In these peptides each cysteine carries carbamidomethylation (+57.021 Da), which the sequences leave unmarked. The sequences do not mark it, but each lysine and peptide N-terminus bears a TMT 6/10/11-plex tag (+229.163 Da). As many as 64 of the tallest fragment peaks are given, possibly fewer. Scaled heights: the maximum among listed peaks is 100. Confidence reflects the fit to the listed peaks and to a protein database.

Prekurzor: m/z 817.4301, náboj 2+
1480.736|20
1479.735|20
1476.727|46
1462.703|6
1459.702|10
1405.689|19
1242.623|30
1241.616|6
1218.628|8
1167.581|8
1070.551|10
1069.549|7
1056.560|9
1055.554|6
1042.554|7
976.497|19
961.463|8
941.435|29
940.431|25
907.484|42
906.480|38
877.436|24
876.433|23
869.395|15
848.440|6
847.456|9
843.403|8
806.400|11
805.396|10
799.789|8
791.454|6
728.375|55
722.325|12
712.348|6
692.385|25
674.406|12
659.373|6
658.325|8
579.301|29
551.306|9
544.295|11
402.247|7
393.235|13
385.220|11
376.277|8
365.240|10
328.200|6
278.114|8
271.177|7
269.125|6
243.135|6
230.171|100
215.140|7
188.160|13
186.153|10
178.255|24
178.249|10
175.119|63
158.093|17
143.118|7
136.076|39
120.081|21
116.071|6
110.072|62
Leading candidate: YGELVDYYGGLR 99%
PTMs: only the fixed ones
Chemical formula: C73[13C]4H113N16[15N]O22
Theoretical neutral mass: 1632.8351 Da
Precursor mass error: +6.5 ppm
From protein: Polynucleotide adenylyltransferase region (Dhaf_3428, B8FPL4)
Position in protein: 583-594
What each peak is:
m/z 230.171: intact tag
m/z 175.119: y1
m/z 728.375: y6
m/z 907.484: b6 iso1
m/z 136.076: Y immonium
m/z 906.480: b6
m/z 579.301: b3
m/z 692.385: b4
m/z 158.093: y1-NH3
m/z 393.235: b1
m/z 385.220: y4-NH3
m/z 365.240: a1
m/z 551.306: a3
m/z 278.114: int(YGG)
m/z 1167.581: y10-NH3
m/z 843.403: y7
m/z 1069.549: b7
m/z 271.177: y2-NH3
m/z 402.247: y4
m/z 328.200: y3-NH3
m/z 791.454: b5
m/z 1055.554: y9
m/z 1241.616: y11

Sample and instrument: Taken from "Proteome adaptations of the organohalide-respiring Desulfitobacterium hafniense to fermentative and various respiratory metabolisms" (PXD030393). The sample under study is from Desulfitobacterium hafniense DCB-2. The protein sample was treated with trypsin for digestion. The measurements used Orbitrap Fusion Lumos as the mass spectrometer and HCD for fragmentation.